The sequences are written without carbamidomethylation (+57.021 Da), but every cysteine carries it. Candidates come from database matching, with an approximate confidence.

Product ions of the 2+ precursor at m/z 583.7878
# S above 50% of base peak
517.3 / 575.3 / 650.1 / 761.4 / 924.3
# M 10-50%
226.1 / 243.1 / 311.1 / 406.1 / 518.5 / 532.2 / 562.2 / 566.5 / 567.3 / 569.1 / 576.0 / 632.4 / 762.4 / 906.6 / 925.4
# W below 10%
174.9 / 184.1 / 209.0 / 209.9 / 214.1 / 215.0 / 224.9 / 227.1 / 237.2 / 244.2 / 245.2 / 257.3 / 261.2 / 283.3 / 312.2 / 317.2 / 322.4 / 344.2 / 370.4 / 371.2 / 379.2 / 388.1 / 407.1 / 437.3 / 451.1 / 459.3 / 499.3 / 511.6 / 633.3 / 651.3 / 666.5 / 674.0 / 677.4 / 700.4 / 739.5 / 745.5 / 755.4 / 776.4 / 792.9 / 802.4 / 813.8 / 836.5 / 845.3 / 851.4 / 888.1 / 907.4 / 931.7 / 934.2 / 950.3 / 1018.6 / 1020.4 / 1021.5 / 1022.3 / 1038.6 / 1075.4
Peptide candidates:
* NKYEDE[+14.0157]INK (90%)
Modifications: methylation on E6
Monoisotopic mass: 1165.5615 Da
Mass error: -0.4 ppm
Backbone bonds with an ion: 6 of 8
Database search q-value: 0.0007
Observed mass: 1165.561 Da
Residues the ladder does not order: N1-K2, E6-I7
Peak identities:
m/z 226.1: b(2)-NH3
m/z 243.1: b(2)
m/z 261.2: y(2)
m/z 388.1: b(3)-H2O
m/z 406.1: b(3)
m/z 499.3: y(4)-H2O
m/z 517.3: y(4)
m/z 518.5: y(4) 13C
m/z 632.4: y(5)
m/z 650.1: b(5)
m/z 651.3: b(5) 13C
m/z 761.4: y(6)
m/z 762.4: y(6) 13C
m/z 776.4: b(6)-NH3
m/z 906.6: b(7)
m/z 924.3: y(7)
m/z 925.4: y(7) 13C
m/z 1020.4: b(8)

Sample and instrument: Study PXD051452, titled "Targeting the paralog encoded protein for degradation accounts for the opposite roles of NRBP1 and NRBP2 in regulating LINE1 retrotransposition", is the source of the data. Material from Homo sapiens was analysed. CHAPS lysis, anti-NRBP1/2 or IgG immunoprecipitation on Protein G Dynabeads, 4–12% Bis-Tris gel, in-gel trypsin digestion; nanoLC C18 on LTQ Orbitrap XL (TOP5) or Orbitrap Elite (TOP25), data-dependent acquisition. Experimental condition: strain: MCF-7; material: cells; extract: immunoprecipitate, in-gel trypsin digest. Cleavage enzyme: trypsin. MS2 resolution: low (0.5 m/z tolerance).